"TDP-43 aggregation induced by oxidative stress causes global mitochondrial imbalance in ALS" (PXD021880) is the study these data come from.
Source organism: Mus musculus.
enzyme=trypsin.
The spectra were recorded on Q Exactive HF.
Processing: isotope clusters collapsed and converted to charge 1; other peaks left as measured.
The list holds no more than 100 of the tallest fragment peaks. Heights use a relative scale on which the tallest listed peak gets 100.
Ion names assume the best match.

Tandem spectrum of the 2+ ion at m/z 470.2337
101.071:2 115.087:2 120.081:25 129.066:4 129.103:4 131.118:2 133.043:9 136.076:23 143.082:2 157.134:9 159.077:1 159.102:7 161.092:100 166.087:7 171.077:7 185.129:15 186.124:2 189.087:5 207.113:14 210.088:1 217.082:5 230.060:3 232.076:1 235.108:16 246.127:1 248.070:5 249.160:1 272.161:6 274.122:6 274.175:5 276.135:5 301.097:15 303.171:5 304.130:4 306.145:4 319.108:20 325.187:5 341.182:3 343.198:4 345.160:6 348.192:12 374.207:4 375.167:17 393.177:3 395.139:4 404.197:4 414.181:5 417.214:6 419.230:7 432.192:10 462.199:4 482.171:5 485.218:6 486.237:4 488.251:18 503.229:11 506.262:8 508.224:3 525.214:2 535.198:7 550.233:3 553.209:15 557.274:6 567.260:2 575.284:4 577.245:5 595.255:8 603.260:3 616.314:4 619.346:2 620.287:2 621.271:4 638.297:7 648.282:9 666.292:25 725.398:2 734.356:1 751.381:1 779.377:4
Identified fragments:
y2 +AA: 161.092
y3 +I: 274.175
b4: 506.262
b5 +C[+57.0215]: 666.292
b6 +I: 779.377
y2-H2O: 143.082
b4-H2O: 488.251
b5-H2O: 648.282
a5: 638.297
a6: 751.381
C[+57.0215]IA internal: 345.160
imm(Q): 101.071
imm(C(cam)): 133.043
imm(Y): 136.076
Rank 1: TYIQC[+57.0215]IAA
Conf.: moderate
Measured neutral mass: 938.453 Da